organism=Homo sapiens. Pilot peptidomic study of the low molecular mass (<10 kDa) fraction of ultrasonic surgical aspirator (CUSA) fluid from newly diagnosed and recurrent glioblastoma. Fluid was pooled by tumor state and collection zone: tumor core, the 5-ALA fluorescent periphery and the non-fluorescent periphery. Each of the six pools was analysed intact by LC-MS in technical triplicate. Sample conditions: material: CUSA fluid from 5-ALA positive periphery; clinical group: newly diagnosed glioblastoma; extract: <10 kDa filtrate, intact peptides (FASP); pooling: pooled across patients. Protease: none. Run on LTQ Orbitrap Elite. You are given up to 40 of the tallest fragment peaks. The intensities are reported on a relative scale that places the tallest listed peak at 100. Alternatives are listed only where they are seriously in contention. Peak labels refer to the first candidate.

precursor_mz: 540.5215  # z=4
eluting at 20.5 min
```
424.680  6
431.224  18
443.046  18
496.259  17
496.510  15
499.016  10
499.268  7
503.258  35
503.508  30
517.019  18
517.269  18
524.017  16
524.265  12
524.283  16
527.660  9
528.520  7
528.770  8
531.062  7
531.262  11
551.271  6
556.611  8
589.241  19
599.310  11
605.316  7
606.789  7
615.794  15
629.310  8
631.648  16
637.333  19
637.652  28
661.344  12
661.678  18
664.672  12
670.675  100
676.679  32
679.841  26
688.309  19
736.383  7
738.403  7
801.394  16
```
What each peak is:
629.310 → y5
551.271 → y9^2
615.794 → y10^2
679.841 → y11^2
736.383 → y12^2
524.283 → y13^3
676.679 → y17^3
589.241 → b5
688.309 → b6
801.394 → b7
637.333 → b11^2
556.611 → b14^3
599.310 → b15^3
637.652 → b16^3
670.675 → b17^3
606.789 → y10-H2O^2
Proposed peptide: MRDGEVIKESKQEHKDVM [firm]
Modified residues: none
Elemental formula: C89H151N27O31S2
Matched intensity: 51%
Source protein: Glial fibrillary acidic protein (GFAP, P14136)
Protein's organism: Homo sapiens
Precursor neutral mass: 2158.057 Da
Order not fixed by the main ion series: R2-E5, S10-K11, Q12-E13